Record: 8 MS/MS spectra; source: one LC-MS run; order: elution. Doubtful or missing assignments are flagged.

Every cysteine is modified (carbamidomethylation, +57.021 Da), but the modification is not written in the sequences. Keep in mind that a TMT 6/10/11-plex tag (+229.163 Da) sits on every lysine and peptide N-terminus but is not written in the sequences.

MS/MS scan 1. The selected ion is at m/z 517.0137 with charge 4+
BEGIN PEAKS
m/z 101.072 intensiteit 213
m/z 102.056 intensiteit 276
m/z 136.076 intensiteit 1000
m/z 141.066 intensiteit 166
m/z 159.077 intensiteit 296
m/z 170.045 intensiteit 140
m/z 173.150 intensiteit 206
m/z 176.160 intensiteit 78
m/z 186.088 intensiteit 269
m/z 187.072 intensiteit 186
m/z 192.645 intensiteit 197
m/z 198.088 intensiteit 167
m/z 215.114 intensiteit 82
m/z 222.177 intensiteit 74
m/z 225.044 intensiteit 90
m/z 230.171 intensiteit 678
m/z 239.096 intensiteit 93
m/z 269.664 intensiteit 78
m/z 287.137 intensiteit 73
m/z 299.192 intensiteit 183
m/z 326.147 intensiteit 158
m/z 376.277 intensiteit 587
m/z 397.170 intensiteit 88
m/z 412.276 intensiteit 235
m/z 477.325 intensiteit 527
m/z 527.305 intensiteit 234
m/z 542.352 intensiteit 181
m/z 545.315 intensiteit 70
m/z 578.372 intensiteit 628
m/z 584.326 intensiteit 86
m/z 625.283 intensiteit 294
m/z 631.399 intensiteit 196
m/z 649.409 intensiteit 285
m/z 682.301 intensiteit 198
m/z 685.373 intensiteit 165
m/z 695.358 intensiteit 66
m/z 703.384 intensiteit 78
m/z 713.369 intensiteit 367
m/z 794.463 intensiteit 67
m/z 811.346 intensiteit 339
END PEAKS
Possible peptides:
* S[Phospho]LDGEVGTGQYATTK - 0.99
Modified residues: phosphorylation on S1
Calculated monoisotopic mass: 2064.0182 Da
Error: +3.6 ppm
Bonds covered: 8 of 14
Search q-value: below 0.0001
Fragment annotation: 101.072 is imm. Q | 102.056 is imm. E | 136.076 is imm. Y | 141.066 is int. GT-H2O | 159.077 is int. GT | 186.088 is int. GQ | 187.072 is int. GE | 230.171 is whole tag | 287.137 is int. TGQ | 376.277 is y1 | 397.170 is b1 | 412.276 is b2-H3PO4 | 477.325 is y2 | 527.305 is b3-H3PO4 | 578.372 is y3 | 584.326 is b4-H3PO4 | 625.283 is b3 | 631.399 is y4-H2O | 649.409 is y4 | 682.301 is b4 | 713.369 is b5-H3PO4 | 794.463 is y5-H2O | 811.346 is b5

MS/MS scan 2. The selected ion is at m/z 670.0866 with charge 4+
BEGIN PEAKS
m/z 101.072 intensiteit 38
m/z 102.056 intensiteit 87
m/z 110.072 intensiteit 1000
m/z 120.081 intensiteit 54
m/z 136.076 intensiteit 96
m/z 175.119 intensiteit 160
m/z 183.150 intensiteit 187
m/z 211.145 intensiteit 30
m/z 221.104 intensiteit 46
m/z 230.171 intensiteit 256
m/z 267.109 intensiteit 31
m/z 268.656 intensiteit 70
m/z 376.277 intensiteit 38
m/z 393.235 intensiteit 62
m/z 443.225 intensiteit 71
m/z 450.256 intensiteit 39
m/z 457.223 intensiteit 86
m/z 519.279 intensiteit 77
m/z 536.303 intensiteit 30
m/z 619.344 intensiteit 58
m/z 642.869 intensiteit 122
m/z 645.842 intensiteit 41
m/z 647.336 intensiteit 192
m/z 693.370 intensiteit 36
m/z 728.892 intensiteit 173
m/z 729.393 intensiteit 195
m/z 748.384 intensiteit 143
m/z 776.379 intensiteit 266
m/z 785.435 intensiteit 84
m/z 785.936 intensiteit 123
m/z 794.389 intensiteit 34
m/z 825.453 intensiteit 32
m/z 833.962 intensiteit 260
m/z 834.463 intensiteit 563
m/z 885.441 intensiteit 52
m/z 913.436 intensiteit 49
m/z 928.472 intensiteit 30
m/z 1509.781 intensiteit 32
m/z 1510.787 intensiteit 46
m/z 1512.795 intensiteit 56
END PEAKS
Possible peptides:
* YGS[Phospho]QEHPIGDKSFQNYIR - 0.99
Modified residues: phosphorylation on S3
Calculated monoisotopic mass: 2676.3103 Da
Error: +2.6 ppm
Bonds covered: 8 of 17
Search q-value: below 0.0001
Fragment annotation: 101.072 is imm. Q | 102.056 is imm. E | 110.072 is imm. H | 120.081 is imm. F | 136.076 is imm. Y | 175.119 is y1 | 183.150 is int. PI-CO | 211.145 is int. PI | 230.171 is whole tag | 267.109 is int. EH | 393.235 is b1 | 450.256 is b2 | 457.223 is b6-H3PO4++ | 519.279 is b3-H3PO4 | 642.869 is y8++ | 647.336 is b4-H3PO4 | 693.370 is y5 | 728.892 is y10++ | 729.393 is y10++ isotope | 776.379 is b5-H3PO4 | 785.435 is y11++ | 785.936 is y11++ isotope | 825.453 is y12-NH3++ | 833.962 is y12++ | 913.436 is b6-H3PO4

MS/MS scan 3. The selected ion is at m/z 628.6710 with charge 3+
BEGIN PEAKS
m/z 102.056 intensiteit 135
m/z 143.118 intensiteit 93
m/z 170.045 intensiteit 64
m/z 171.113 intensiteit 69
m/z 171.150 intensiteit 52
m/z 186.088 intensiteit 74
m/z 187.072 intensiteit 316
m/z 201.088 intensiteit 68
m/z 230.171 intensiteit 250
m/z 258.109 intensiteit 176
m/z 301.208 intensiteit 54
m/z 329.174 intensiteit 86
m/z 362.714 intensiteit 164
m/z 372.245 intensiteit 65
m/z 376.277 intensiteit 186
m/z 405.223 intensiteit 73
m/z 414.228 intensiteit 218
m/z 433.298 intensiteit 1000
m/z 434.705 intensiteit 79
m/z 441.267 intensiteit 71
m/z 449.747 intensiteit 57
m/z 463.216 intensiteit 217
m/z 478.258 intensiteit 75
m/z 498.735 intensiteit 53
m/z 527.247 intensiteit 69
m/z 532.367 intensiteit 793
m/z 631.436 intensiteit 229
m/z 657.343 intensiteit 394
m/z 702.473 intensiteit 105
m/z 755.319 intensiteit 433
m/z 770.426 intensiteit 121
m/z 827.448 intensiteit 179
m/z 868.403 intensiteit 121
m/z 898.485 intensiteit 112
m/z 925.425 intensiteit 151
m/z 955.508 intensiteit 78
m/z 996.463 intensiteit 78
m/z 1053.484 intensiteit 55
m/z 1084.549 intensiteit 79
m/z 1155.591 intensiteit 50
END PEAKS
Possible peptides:
* AAS[Phospho]TDLGAGEAVVGK - 0.85
* AAST[Phospho]DLGAGEAVVGK - 0.10
Too few site-determining ions to place the modification firmly.
Modified residues: phosphorylation on S3
Calculated monoisotopic mass: 1882.9807 Da
Error: +5.5 ppm
Bonds covered: 12 of 14
Fragment annotation (top candidate): 102.056 is imm. E | 143.118 is int. LG-CO | 171.113 is int. LG | 186.088 is int. GAG | 187.072 is int. GE | 201.088 is int. EA | 230.171 is whole tag | 258.109 is int. AGE | 301.208 is b1 | 372.245 is b2 | 376.277 is y1 | 433.298 is y2 | 441.267 is b3-H3PO4 | 532.367 is y3 | 631.436 is y4 | 657.343 is b5-H3PO4 | 702.473 is y5 | 755.319 is b5 | 770.426 is b6-H3PO4 | 827.448 is b7-H3PO4 | 868.403 is b6 | 898.485 is b8-H3PO4 | 925.425 is b7 | 955.508 is b9-H3PO4 | 996.463 is b8 | 1053.484 is b9 | 1084.549 is b10-H3PO4 | 1155.591 is b11-H3PO4

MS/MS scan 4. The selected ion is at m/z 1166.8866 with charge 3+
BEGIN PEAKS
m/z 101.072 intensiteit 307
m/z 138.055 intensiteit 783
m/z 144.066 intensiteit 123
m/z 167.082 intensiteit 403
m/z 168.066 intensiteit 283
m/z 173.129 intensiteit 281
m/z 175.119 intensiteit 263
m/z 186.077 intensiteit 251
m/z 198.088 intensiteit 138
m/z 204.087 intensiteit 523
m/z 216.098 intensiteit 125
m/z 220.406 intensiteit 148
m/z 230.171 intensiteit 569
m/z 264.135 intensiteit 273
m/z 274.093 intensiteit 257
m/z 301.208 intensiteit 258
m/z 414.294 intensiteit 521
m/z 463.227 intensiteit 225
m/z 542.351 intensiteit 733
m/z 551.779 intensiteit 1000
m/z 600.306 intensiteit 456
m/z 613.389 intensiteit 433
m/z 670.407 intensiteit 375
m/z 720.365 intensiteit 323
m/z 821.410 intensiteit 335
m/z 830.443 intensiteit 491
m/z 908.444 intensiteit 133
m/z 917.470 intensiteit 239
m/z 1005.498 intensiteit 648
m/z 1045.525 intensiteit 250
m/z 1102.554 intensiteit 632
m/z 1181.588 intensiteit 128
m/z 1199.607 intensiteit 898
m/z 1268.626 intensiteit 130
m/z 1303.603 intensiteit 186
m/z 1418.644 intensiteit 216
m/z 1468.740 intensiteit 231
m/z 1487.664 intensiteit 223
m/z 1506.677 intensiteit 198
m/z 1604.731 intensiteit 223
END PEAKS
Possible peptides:
* AIQAGCSQEEDSVSLQSLS[Phospho]PPPSTGSLSNSR - 0.95
Modified residues: phosphorylation on S19
Calculated monoisotopic mass: 3497.6184 Da
Error: +5.6 ppm
Bonds covered: 18 of 30
Fragment annotation: 101.072 is imm. Q | 175.119 is y1 | 198.088 is int. SQ-H2O | 216.098 is int. SQ | 230.171 is whole tag | 301.208 is b1 | 414.294 is b2 | 463.227 is y4 | 542.351 is b3 | 551.779 is y11++ | 600.306 is y12++ | 613.389 is b4 | 670.407 is b5 | 720.365 is y7 | 821.410 is y8 | 830.443 is b6 | 908.444 is y9 | 917.470 is b7 | 1005.498 is y10 | 1045.525 is b8 | 1102.554 is y11 | 1181.588 is y12-H2O | 1199.607 is y12 | 1268.626 is y13-H3PO4 | 1418.644 is b11 | 1468.740 is y15-H3PO4 | 1487.664 is b12-H2O | 1604.731 is b13

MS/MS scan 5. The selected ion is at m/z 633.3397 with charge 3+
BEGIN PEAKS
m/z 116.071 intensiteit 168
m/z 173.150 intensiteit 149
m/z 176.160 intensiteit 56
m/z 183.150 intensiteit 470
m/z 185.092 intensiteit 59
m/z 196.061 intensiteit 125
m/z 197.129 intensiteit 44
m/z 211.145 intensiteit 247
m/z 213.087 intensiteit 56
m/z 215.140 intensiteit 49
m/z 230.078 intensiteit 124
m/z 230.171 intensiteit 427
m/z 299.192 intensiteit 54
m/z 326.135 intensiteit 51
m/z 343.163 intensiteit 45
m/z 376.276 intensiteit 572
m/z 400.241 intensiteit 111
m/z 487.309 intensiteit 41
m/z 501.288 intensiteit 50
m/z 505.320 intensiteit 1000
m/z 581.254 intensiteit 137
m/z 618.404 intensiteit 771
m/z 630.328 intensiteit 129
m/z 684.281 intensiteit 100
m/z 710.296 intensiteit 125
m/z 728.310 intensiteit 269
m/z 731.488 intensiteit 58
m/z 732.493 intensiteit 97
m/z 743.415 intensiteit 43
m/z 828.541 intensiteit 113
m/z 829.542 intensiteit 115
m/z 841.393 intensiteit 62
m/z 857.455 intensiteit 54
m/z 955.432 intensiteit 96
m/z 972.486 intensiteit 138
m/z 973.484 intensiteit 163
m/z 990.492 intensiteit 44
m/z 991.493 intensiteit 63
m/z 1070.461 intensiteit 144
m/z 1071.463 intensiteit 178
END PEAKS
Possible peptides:
* S[Phospho]TTELNDPLIEK - 0.85
* ST[Phospho]TELNDPLIEK - 0.15
Too few site-determining ions to place the modification firmly.
Modified residues: phosphorylation on S1
Calculated monoisotopic mass: 1896.9851 Da
Error: +6.4 ppm
Bonds covered: 8 of 11
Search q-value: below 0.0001
Fragment annotation (top candidate): 183.150 is int. PL-CO | 185.092 is int. DP-CO | 211.145 is int. PL | 213.087 is int. DP | 230.078 is int. ND | 230.171 is whole tag | 343.163 is int. LND | 376.276 is y1 | 400.241 is b2-H3PO4 | 487.309 is y2-H2O | 501.288 is b3-H3PO4 | 505.320 is y2 | 581.254 is b3-H2O | 618.404 is y3 | 630.328 is b4-H3PO4 | 710.296 is b4-H2O | 728.310 is b4 | 731.488 is y4 | 743.415 is b5-H3PO4 | 828.541 is y5 | 829.542 is y5 isotope | 841.393 is b5 | 857.455 is b6-H3PO4 | 955.432 is b6 | 972.486 is b7-H3PO4 | 973.484 is b7-H3PO4 isotope | 1070.461 is b7 | 1071.463 is b7 isotope

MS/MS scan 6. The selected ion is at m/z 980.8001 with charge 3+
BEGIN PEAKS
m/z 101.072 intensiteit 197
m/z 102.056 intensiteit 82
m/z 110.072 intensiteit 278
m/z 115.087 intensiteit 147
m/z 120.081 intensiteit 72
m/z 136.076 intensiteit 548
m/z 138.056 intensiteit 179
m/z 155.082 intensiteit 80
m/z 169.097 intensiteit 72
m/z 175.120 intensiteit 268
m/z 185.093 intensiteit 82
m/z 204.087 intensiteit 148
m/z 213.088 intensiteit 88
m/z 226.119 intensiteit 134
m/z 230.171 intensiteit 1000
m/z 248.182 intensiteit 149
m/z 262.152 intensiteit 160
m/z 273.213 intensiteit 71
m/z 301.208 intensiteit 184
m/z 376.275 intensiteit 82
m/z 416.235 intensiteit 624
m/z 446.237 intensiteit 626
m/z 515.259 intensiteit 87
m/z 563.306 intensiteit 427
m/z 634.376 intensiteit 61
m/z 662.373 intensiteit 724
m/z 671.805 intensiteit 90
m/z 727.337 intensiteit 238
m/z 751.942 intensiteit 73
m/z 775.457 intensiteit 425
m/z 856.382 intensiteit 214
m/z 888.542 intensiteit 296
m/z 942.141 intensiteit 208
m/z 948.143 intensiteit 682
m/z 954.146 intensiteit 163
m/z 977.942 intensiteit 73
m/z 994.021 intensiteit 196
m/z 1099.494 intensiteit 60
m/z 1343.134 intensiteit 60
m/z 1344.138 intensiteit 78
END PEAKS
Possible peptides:
* ADFVIIPSEGIENRTDEPDS[Phospho]PSSR - 0.98
Modified residues: phosphorylation on S20
Calculated monoisotopic mass: 2939.3753 Da
Error: +1.1 ppm
Bonds covered: 10 of 23
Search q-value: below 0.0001
Fragment annotation: 102.056 is imm. E | 120.081 is imm. F | 175.120 is y1 | 185.093 is int. PS | 213.088 is int. PD | 230.171 is whole tag | 262.152 is y2 | 273.213 is a1 | 301.208 is b1 | 416.235 is b2 | 446.237 is y4 | 515.259 is y5-H3PO4 | 563.306 is b3 | 634.376 is a4 | 662.373 is b4 | 671.805 is y12-H3PO4++ | 727.337 is y7-H3PO4 | 775.457 is b5 | 856.382 is y8-H3PO4 | 888.542 is b6 | 948.143 is precursor-H3PO4+++ | 977.942 is y18-H3PO4++ | 994.021 is b16++

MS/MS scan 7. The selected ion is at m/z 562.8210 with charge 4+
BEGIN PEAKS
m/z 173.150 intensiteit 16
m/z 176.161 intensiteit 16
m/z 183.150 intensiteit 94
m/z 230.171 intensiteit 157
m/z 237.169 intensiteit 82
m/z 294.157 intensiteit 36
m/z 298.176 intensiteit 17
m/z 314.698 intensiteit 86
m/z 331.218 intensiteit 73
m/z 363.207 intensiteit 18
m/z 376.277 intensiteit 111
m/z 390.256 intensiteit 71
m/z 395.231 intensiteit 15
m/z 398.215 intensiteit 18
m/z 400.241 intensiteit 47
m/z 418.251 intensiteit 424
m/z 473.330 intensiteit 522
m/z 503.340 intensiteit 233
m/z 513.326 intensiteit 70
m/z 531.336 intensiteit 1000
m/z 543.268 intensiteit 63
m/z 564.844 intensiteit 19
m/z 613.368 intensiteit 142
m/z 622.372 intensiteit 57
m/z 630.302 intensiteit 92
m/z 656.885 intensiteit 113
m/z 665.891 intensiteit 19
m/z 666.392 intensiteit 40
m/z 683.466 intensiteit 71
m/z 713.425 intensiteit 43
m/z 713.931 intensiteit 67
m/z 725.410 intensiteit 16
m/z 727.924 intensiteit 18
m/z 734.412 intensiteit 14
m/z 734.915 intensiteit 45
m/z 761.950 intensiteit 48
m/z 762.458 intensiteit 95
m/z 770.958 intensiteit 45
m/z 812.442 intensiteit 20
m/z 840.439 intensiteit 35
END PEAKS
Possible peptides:
* TSLPPISPGRYS[Phospho]PIPK - 0.80
* TSLPPIS[Phospho]PGRYSPIPK - 0.15
Too few site-determining ions to place the modification firmly.
Fragment annotation (top candidate): 230.171 is whole tag | 237.169 is y2++ | 298.176 is int. SLP | 331.218 is b1 | 376.277 is y1 | 390.256 is a2 | 395.231 is int. SLPP | 398.215 is int. SPGR | 400.241 is b2-H2O | 418.251 is b2 | 473.330 is y2 | 503.340 is a3 | 513.326 is b3-H2O | 531.336 is b3 | 564.844 is y8-H3PO4++ | 613.368 is y9-H3PO4++ | 656.885 is y10-H3PO4++ | 683.466 is y4 | 713.425 is y11-H3PO4++ | 713.931 is y11-H3PO4++ isotope | 734.412 is b12-H3PO4++ | 761.950 is y12-H3PO4++

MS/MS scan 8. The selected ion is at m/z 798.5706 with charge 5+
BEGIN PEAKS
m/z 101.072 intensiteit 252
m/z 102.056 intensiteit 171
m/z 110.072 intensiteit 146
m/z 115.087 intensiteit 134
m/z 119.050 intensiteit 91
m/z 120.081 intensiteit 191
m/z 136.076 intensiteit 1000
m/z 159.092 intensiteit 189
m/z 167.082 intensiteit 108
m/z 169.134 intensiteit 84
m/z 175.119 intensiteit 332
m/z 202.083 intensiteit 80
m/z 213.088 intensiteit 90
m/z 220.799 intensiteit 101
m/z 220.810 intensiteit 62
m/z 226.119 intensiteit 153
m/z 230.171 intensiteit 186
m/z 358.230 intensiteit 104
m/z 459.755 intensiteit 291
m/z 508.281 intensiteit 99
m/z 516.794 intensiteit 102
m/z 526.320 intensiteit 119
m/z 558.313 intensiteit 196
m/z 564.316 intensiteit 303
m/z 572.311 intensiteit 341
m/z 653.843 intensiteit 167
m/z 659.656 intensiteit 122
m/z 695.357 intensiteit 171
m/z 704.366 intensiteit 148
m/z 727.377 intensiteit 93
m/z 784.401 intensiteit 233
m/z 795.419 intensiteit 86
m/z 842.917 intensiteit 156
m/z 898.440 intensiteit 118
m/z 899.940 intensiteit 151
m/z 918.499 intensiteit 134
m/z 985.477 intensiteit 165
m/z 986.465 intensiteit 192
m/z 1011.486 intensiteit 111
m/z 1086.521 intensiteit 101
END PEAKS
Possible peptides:
* RPYTGNPQYTYNNWS[Phospho]PPVQSNETSNGYFLER - 0.65
* RPYTGNPQYTYNNWSPPVQS[Phospho]NETSNGYFLER - 0.25
Too few site-determining ions to place the modification firmly.
Fragment annotation (top candidate): 101.072 is imm. Q | 102.056 is imm. E | 120.081 is imm. F | 136.076 is imm. Y | 159.092 is imm. W | 175.119 is y1 | 202.083 is int. SN | 226.119 is int. PQ | 230.171 is whole tag | 459.755 is b6++ | 508.281 is b7++ | 564.316 is y4 | 572.311 is b8++ | 653.843 is b9++ | 695.357 is b10-H2O++ | 704.366 is b10++ | 727.377 is y5 | 784.401 is y6 | 842.917 is b12++ | 898.440 is y7 | 899.940 is b13++ | 918.499 is b6 | 985.477 is y8 | 1086.521 is y9

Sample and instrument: The sample was prepared from Mus musculus. Proteins were digested with trypsin. Fragmentation = HCD.